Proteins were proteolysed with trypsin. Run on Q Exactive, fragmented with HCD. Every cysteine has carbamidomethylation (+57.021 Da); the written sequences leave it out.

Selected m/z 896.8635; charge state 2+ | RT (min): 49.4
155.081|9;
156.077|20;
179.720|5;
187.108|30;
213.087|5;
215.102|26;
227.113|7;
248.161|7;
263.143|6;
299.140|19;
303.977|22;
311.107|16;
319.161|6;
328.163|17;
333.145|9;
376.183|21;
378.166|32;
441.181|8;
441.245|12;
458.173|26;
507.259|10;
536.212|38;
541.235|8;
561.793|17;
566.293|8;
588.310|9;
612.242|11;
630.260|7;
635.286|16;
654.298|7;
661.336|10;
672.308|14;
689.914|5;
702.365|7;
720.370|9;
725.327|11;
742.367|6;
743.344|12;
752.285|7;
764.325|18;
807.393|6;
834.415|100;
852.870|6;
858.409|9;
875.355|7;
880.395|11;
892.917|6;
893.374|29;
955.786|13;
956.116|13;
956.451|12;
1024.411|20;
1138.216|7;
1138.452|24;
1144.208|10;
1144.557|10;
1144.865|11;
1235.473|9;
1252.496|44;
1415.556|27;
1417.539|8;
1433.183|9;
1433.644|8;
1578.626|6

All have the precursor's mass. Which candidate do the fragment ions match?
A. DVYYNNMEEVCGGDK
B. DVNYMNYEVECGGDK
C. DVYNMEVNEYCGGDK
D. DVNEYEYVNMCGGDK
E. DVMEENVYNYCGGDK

Answer: A
Ion matches (b and y): 15 for A, 8 for B, 9 for C, 6 for D and 6 for E.

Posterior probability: 0.99
Fragment matches: 187.108 is a2 | 215.102 is b2 | 319.161 is y3 | 376.183 is y4 | 378.166 is b3 | 536.212 is y5 | 541.235 is b4 | 635.286 is y6 | 752.285 is b6-NH3 | 764.325 is y7 | 875.355 is y8-H2O | 893.374 is y8 | 1024.411 is y9 | 1138.452 is y10 | 1235.473 is y11-NH3 | 1252.496 is y11 | 1415.556 is y12 | 1417.539 is b11 | 1578.626 is y13